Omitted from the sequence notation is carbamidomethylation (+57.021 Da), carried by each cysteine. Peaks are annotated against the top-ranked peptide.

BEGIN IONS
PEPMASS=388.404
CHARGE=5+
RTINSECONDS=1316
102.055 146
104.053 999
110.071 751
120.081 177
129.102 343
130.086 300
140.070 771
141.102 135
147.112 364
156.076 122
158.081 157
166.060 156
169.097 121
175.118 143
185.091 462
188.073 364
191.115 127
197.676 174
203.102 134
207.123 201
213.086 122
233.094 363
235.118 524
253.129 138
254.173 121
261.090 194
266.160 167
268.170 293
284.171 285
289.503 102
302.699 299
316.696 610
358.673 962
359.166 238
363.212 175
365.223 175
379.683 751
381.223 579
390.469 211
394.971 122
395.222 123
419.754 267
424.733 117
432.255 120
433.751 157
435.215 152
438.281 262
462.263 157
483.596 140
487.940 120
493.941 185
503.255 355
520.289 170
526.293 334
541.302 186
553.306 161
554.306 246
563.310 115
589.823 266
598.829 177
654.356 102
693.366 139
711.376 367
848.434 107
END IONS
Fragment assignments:
imm(M)	104.053
imm(H)	110.071
y3	381.223
y7	711.376
y1	147.112
a2	233.094
y1-H2O	129.102
y15+++	526.293
y1-NH3	130.086
y2	284.171
PAIR internal	438.281
b2	261.090
y14+++	493.941
y3-H2O	363.212
y2-H2O	266.160
y5	553.306
imm(E)	102.055
y3++	191.115
y8	848.434
y6	654.356
Candidates, best first: {"METPAIRPPPHGTTAPHK": 0.99}
Elemental formula: C85H136N26O24S; Monoisotopic mass: 1936.9942 Da; Intensity explained: 37%; Bonds covered: 10 of 17; Protein match: Ankyrin repeat domain-containing protein 17 (ANKRD17, O75179); Residues: 2173-2190; Measured neutral mass: 1936.984 Da; Order not shown by the fragments: M1-E2, A5-P10, T14-A15

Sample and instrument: This sample is of Homo sapiens origin. The sample: strain: HEK293; material: cells; extract: total proteome; method: SILAC labelling; fraction: 10. Digested with trypsin. The fragmentation method was HCD.